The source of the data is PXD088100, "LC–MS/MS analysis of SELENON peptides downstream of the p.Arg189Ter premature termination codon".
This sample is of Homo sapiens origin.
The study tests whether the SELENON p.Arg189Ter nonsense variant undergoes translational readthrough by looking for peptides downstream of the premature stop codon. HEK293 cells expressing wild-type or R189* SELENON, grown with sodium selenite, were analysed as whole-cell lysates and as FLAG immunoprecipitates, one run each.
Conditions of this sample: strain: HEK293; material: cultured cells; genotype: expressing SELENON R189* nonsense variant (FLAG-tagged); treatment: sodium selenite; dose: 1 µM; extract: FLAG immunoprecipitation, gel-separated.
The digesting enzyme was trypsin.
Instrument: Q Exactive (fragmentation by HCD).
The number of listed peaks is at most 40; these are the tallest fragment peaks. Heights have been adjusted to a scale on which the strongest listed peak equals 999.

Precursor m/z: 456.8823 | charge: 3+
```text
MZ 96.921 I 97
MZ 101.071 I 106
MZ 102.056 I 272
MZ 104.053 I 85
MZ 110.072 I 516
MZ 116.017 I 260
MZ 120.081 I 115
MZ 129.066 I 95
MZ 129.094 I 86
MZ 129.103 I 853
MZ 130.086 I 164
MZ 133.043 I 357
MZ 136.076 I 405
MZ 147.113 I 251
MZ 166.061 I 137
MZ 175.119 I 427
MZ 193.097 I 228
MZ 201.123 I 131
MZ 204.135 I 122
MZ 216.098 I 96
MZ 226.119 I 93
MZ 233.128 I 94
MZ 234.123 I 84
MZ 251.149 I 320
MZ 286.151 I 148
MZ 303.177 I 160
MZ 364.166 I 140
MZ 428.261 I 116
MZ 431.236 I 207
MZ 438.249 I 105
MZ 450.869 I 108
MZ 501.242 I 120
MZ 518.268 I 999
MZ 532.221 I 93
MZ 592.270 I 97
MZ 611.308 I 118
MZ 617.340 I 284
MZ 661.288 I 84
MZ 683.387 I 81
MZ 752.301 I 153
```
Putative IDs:
#1 GYKDAGC(cam)VSQQR [99%]
Formula: C55H89N19O20S
Calculated mass: 1367.6252 Da
Bonds covered: 6 of 11
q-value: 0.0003
Source protein: 5-taurinomethyluridine-[tRNA] synthase subunit MTO1, mitochondrial (MTO1, Q9Y2Z2)
Position in protein: 514-525
Protein's organism: Homo sapiens
Precursor neutral mass: 1367.625 Da
Order not shown by the fragments: G1-G6
What each peak is: Q immonium = 101.071; C(cam) immonium = 133.043; Y immonium = 136.076; y1 = 175.119; a2 = 193.097; y2-NH3 = 286.151; y2 = 303.177; y3 = 431.236; y4-NH3 = 501.242; y4 = 518.268; b6 = 592.270; y5 = 617.340; b7 = 752.301